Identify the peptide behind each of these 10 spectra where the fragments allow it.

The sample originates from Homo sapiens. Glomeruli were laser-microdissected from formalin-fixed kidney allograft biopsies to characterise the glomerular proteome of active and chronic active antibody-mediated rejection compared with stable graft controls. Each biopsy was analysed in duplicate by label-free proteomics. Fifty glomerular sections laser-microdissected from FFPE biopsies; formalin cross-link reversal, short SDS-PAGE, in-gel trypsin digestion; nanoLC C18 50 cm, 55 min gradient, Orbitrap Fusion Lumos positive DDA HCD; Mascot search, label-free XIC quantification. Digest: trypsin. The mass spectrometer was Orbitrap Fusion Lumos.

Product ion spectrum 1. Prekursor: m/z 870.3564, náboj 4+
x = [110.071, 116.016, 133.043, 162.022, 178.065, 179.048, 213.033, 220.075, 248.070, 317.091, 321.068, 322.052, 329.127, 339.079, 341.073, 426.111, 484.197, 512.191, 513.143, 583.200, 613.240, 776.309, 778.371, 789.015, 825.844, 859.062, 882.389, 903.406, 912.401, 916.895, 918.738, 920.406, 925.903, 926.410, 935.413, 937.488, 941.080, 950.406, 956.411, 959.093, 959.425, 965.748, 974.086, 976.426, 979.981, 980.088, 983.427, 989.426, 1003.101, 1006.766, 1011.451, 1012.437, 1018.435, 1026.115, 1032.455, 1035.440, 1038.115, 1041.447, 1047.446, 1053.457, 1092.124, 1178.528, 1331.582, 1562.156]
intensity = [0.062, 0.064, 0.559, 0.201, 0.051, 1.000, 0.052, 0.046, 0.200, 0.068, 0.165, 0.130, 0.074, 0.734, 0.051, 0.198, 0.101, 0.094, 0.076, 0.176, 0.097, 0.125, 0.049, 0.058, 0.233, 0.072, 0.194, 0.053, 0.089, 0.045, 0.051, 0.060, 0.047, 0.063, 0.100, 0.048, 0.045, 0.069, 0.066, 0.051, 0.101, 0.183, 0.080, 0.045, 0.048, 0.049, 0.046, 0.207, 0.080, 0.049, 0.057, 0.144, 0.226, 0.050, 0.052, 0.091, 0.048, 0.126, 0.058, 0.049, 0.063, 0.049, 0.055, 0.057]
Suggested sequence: VSC(cam)HT(fo)TC(cam)YRPTC(cam)VISTC(cam)PRPLC(cam)C(cam)ASSC(cam)C(cam) [45%] / VS(fo)C(cam)HTTC(cam)YRPTC(cam)VISTC(cam)PRPLC(cam)C(cam)ASSC(cam)C(cam) [20%] / (fo)-VSC(cam)HTTC(cam)YRPTC(cam)VISTC(cam)PRPLC(cam)C(cam)ASSC(cam)C(cam) [10%]
The doubt is over which residue is modified.
Peaks accounted for for the first candidate:
179.048,y1
339.079,y2
426.111,y3
513.143,y4
484.197,b4
613.240,b5
776.309,b12²⁺
825.844,b13²⁺
882.389,b14²⁺
925.903,b15²⁺
976.426,b16²⁺
789.015,b19³⁺
859.062,b21³⁺
912.401,b22³⁺
965.748,b23³⁺
989.426,b24³⁺
1018.435,b25³⁺
1047.446,b26³⁺
321.068,y2-H2O
329.127,b3-H2O
916.895,b15-H2O²⁺
1562.156,b26-NH3²⁺
220.075,int SC(cam)-CO
248.070,int SC(cam)
110.071,H immonium
133.043,C(cam) immonium
926.410,b15²⁺+i

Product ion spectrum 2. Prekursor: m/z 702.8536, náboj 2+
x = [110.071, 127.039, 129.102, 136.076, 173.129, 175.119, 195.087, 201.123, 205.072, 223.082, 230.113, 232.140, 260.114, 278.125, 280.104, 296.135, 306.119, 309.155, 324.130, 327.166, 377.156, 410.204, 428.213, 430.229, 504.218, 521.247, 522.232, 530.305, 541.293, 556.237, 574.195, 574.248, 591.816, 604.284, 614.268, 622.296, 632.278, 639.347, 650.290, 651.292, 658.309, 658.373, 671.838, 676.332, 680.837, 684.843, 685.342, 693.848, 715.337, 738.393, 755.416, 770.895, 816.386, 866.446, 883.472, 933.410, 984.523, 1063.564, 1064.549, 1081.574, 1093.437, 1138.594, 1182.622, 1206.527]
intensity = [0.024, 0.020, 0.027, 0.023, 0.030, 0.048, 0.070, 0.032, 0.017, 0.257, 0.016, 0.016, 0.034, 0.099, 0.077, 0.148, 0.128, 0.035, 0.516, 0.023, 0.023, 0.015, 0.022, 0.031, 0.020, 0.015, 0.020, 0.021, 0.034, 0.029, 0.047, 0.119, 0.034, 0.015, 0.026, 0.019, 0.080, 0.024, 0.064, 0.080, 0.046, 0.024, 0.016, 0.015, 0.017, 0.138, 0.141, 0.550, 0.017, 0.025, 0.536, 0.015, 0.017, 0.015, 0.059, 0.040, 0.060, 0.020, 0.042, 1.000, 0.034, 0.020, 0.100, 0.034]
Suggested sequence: (fo)-GHTPTQPGALNQR [85%]
Peaks accounted for:
175.119,y1
530.305,y4
755.416,y7
883.472,y8
984.523,y9
1081.574,y10
541.293,y10²⁺
1182.622,y11
591.816,y11²⁺
223.082,b2
324.130,b3
522.232,b5
650.290,b6
738.393,y7-NH3
866.446,y8-NH3
1063.564,y10-H2O
1064.549,y10-NH3
205.072,b2-H2O
306.119,b3-H2O
504.218,b5-H2O
632.278,b6-H2O
195.087,a2
296.135,a3
622.296,a6
693.848,p-H2O²⁺
230.113,int TQ
309.155,int PTQ-H2O
327.166,int PTQ
428.213,int TPTQ
110.071,H immonium

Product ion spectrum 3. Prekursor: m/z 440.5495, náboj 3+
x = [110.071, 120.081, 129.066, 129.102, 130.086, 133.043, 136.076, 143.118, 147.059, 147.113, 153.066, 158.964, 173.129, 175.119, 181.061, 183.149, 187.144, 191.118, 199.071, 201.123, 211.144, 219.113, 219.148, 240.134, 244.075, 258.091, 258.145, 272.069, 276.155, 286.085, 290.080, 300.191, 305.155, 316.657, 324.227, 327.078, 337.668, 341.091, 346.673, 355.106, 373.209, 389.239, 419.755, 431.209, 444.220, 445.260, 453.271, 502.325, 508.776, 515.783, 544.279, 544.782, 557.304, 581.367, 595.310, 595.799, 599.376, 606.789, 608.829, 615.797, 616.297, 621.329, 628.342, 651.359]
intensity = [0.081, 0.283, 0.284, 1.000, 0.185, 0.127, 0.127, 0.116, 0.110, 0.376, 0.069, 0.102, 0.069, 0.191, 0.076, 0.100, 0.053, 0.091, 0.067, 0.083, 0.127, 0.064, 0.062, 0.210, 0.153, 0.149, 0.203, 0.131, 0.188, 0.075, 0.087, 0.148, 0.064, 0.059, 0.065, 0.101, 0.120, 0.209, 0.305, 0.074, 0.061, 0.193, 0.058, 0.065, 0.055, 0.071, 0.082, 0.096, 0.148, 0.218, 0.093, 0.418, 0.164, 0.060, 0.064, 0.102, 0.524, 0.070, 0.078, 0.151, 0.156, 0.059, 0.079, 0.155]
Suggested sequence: EC(cam)C(cam)EK(me)PLLEK [70%] / EC(cam)C(cam)E(me)KPLLEK [20%]
The doubt is over which residue is modified.
Peaks accounted for for the first candidate:
147.113,y1
276.155,y2
389.239,y3
502.325,y4
599.376,y5
300.191,y5²⁺
515.783,y8²⁺
595.799,y9²⁺
290.080,b2
129.102,y1-H2O
130.086,y1-NH3
258.145,y2-H2O
581.367,y5-H2O
272.069,b2-H2O
324.227,int PLL
453.271,int PLLE
133.043,C(cam) immonium

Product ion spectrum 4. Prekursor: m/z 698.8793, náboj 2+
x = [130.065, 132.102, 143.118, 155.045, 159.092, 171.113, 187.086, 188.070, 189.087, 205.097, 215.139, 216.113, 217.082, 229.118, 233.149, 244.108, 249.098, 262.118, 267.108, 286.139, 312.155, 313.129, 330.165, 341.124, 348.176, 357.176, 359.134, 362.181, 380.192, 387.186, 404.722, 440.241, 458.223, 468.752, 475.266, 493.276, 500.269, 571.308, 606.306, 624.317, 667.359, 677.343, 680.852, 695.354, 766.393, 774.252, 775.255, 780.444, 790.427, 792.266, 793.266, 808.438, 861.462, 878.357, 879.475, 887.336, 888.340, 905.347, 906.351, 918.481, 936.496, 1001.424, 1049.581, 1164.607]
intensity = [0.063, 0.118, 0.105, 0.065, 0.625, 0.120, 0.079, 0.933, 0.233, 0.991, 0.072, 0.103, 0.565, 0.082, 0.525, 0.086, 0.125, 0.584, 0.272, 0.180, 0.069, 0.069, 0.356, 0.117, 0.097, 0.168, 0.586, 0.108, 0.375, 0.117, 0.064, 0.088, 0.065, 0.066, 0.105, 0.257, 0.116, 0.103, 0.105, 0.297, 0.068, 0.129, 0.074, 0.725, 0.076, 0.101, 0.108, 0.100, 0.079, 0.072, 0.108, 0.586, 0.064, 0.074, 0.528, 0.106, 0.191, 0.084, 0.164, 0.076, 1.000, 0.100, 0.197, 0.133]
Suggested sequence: EHLLMALAGIDTL [99%]
Peaks accounted for:
132.102,y1
233.149,y2
348.176,y3
267.108,b2
380.192,b3
493.276,b4
624.317,b5
695.354,b6
808.438,b7
404.722,b7²⁺
879.475,b8
440.241,b8²⁺
936.496,b9
468.752,b9²⁺
1049.581,b10
1164.607,b11
215.139,y2-H2O
330.165,y3-H2O
500.269,y5-H2O
571.308,y6-H2O
249.098,b2-H2O
362.181,b3-H2O
475.266,b4-H2O
606.306,b5-H2O
677.343,b6-H2O
790.427,b7-H2O
861.462,b8-H2O
918.481,b9-H2O
667.359,a6
780.444,a7
143.118,int GI-CO
171.113,int GI
189.087,int DT-CO
217.082,int DT
229.118,int ID
286.139,int GID
357.176,int AGID
387.186,int GIDT

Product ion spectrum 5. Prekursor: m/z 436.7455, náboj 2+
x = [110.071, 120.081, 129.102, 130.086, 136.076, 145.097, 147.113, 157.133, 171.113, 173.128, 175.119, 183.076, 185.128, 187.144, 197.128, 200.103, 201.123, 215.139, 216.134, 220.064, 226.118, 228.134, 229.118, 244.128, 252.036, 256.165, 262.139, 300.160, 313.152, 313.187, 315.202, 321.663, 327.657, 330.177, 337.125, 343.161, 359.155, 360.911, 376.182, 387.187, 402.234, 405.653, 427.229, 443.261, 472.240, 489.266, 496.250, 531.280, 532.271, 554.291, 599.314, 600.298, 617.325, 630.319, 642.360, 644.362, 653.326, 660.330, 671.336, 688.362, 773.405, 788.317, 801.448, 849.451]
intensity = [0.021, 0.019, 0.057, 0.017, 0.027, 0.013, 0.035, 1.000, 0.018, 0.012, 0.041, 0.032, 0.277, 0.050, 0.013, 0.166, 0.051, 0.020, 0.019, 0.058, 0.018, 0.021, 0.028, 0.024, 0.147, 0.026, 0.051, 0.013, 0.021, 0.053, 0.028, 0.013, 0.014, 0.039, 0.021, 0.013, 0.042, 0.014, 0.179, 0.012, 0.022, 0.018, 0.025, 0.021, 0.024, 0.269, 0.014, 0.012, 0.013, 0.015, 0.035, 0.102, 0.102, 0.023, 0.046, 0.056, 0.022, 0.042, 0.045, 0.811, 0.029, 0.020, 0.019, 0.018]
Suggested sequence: AIAQLNS(fo)K [90%]
Peaks accounted for:
147.113,y1
262.139,y2
376.182,y3
489.266,y4
617.325,y5
688.362,y6
801.448,y7
185.128,b2
256.165,b3
129.102,y1-H2O
130.086,y1-NH3
244.128,y2-H2O
359.155,y3-NH3
472.240,y4-NH3
599.314,y5-H2O
600.298,y5-NH3
300.160,y5-H2O²⁺
671.336,y6-NH3
157.133,a2
200.103,int AQ
228.134,int LN
313.187,int IAQ
343.161,int LNS(fo)
427.229,int AQLN

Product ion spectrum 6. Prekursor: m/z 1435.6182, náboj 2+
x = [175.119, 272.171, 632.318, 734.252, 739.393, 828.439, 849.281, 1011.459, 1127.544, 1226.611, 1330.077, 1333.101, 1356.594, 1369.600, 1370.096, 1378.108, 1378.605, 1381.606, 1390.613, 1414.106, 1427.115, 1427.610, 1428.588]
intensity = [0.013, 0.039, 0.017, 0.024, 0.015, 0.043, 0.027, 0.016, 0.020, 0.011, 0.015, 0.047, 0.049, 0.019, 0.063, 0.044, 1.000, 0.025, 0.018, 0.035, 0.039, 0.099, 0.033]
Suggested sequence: DPC(cam)C(cam)C(cam)RPVTC(triox)QTTVC(cam)RPVTC(cam)VPR [35%]
Peaks accounted for:
175.119,y1
272.171,y2
632.318,y5
828.439,y7
1378.108,y22²⁺
849.281,b6
1127.544,y9-NH3
1226.611,y10-NH3
1369.600,y22-NH3²⁺
1427.115,p-NH3²⁺
1427.610,p-NH3²⁺+i

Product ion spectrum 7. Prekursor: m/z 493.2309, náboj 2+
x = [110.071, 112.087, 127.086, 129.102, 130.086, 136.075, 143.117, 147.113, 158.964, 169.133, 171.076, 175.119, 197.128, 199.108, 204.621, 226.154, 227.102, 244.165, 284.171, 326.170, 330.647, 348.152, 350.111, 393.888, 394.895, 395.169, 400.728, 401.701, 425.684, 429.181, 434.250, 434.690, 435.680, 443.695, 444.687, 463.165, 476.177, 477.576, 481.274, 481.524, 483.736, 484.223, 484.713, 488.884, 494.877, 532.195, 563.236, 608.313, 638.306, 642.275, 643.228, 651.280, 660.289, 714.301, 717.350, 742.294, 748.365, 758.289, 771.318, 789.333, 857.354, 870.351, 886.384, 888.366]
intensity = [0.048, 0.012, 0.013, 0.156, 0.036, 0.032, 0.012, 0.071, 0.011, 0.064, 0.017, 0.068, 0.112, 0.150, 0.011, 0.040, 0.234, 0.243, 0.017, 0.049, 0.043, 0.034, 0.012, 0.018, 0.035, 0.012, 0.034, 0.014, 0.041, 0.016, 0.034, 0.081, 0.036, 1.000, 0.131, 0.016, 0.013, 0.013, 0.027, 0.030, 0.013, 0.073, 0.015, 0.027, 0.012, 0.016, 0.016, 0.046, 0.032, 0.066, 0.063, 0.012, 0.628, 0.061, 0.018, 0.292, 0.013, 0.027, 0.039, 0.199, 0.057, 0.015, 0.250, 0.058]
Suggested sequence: unidentified

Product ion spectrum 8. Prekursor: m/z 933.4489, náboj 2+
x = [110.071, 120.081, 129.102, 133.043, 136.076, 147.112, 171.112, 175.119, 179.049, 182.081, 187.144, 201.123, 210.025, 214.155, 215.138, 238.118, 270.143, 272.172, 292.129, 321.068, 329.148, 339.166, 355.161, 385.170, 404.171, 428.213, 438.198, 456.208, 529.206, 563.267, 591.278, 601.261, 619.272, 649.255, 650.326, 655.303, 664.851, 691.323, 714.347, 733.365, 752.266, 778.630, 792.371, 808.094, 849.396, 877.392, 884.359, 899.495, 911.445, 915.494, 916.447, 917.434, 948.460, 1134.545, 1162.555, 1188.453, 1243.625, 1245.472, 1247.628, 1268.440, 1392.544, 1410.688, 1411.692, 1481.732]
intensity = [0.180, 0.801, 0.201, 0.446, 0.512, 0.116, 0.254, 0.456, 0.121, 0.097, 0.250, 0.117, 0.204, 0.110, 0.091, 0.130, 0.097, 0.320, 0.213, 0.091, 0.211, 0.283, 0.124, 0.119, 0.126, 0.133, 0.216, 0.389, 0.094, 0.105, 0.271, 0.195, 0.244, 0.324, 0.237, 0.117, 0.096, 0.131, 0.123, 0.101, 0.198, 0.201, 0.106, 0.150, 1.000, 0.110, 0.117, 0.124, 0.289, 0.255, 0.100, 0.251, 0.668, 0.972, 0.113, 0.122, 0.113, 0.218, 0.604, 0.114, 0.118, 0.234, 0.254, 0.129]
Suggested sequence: TPS(fo)AAYLWVGTGASEAEK [65%] / T(fo)PSAAYLWVGTGASEAEK [20%]
The doubt is over which residue is modified.
Peaks accounted for for the first candidate:
147.112,y1
563.267,y5
691.323,y7
792.371,y8
849.396,y9
948.460,y10
1134.545,y11
1247.628,y12
1410.688,y13
1481.732,y14
385.170,b4
456.208,b5
619.272,b6
129.102,y1-H2O
438.198,b5-H2O
601.261,b6-H2O
714.347,b7-H2O
171.112,a2
428.213,a5
591.278,a6
355.161,int PS(fo)AA
136.076,Y immonium
1411.692,y13+i

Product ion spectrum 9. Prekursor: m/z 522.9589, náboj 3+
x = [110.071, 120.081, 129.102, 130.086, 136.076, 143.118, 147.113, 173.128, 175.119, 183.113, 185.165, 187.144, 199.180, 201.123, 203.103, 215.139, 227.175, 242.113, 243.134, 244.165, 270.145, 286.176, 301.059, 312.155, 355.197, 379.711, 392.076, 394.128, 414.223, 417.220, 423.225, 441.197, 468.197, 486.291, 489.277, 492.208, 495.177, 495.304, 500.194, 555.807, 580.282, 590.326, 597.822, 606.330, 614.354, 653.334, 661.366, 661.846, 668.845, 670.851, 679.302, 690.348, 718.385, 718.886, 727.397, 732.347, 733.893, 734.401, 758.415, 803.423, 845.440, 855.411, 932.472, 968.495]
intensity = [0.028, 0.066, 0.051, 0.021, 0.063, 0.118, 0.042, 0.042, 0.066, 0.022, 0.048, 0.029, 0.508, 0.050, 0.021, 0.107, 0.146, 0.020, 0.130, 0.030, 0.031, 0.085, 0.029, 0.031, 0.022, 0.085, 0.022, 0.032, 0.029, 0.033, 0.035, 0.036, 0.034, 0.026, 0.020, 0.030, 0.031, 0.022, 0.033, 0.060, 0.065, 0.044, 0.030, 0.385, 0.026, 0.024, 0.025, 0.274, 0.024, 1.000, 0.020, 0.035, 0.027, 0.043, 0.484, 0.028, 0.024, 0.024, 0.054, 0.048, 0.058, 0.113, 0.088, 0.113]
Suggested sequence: LLETK(me)LQFYQNR [90%]
Peaks accounted for:
175.119,y1
417.220,y3
580.282,y4
855.411,y6
968.495,y7
555.807,y8²⁺
606.330,y9²⁺
670.851,y10²⁺
727.397,y11²⁺
227.175,b2
597.822,y9-NH3²⁺
661.846,y10-H2O²⁺
718.385,y11-H2O²⁺
718.886,y11-NH3²⁺
199.180,a2
215.139,int LE-CO
243.134,int LE
244.165,int TK(me)
486.291,int LETK(me)
120.081,F immonium
136.076,Y immonium

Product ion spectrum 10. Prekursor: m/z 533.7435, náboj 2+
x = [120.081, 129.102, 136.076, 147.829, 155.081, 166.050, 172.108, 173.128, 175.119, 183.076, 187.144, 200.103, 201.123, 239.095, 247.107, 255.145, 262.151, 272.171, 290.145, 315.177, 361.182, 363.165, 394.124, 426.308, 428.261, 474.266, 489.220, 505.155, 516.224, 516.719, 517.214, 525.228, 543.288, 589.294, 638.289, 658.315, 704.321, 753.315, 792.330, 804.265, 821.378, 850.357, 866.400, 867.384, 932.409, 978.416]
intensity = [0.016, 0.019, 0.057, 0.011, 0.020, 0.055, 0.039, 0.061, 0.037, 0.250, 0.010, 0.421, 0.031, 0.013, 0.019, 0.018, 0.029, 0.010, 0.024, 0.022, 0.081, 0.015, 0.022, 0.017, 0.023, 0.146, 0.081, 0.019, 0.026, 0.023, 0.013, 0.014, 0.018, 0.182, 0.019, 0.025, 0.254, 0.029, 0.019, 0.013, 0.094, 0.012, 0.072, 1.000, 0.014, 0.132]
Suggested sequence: AQYDDIAS(fo)R [90%]
Peaks accounted for:
175.119,y1
290.145,y2
361.182,y3
474.266,y4
589.294,y5
704.321,y6
867.384,y7
200.103,b2
363.165,b3
850.357,y7-NH3
978.416,y8-NH3
489.220,y8-H2O²⁺
183.076,b2-NH3
172.108,a2
525.228,p-NH3²⁺
394.124,int YDD
136.076,Y immonium